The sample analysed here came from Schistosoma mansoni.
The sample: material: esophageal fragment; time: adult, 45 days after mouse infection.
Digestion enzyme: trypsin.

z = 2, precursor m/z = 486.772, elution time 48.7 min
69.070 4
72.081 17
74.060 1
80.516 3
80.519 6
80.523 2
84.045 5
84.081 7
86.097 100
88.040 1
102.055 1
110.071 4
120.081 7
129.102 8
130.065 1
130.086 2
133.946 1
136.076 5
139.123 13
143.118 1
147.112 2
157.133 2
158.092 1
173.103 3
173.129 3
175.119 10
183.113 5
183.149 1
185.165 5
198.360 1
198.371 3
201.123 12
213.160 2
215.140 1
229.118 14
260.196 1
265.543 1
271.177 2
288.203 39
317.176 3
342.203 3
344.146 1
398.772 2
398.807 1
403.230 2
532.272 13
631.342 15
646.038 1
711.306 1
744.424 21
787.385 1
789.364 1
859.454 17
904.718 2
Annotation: 86.097 immonium L/I | 288.203 y2 | 744.424 y6 | 72.081 immonium V | 859.454 y7 | 631.342 y5 | 229.118 b2 | 532.272 y4 | 201.123 a2 | 175.119 y1 | 185.165 int. LV-CO | 84.045 immonium E-H2O | 342.203 b3 | 403.230 y3 | 271.177 y2-NH3 | 213.160 int. LV | 102.055 immonium E | 158.092 y1-NH3 | 88.040 immonium D | 344.146 int. VED
Peptide call: IDLVEDIR (confidence 99%)
Modified residues: none; Formula: C42H73N11O15; Explained intensity: 74%; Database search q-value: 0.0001; Taxon: Schistosoma mansoni; Stretches of unproven order: none